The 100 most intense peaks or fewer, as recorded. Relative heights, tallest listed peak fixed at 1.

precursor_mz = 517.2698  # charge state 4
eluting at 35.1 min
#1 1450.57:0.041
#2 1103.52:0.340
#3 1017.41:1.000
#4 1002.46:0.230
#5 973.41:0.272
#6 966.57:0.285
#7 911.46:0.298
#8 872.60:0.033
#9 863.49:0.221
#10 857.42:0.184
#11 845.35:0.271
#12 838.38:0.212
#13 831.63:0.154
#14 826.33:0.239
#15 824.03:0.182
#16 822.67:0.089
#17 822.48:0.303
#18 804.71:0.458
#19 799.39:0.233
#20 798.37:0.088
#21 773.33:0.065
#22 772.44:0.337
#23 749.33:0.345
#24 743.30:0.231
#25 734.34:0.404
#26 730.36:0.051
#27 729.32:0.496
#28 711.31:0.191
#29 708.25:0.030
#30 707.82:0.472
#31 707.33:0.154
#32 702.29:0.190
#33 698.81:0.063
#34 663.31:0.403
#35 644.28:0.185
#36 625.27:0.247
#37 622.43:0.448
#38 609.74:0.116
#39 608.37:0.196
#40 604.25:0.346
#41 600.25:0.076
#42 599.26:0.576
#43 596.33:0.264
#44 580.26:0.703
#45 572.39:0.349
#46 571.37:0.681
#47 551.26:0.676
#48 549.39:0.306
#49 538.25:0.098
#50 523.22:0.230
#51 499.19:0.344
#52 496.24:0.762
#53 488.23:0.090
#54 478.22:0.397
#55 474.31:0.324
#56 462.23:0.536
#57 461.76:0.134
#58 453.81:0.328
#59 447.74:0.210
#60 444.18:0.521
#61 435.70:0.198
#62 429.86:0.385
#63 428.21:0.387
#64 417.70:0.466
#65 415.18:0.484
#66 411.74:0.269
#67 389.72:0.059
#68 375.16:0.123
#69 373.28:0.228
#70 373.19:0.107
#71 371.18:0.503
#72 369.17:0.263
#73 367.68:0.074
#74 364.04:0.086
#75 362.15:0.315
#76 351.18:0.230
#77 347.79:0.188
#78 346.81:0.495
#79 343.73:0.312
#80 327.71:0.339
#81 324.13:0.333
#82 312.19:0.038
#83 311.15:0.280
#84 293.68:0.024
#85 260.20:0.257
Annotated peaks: 260.20 y2, 373.28 y3, 428.21 b8 2+, 462.23 b4, 551.26 b10-H2O 2+, 571.37 y5, 625.27 b11-NH3 2+, 798.37 b7, 838.38 b8-NH3
Candidates, best first:
1. KFADHQAGYTM[Oxidation]TGAPTIIK (fairly high, 90%)
Modifications: oxidation on M11
Chemical formula: C92H144N24O28S
Theoretical neutral mass: 2065.0303 Da
Matched intensity: 14%
Backbone bonds with an ion: 6 of 18
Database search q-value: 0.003

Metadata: Protease used: trypsin. What were the spectra measured on? timsTOF Pro.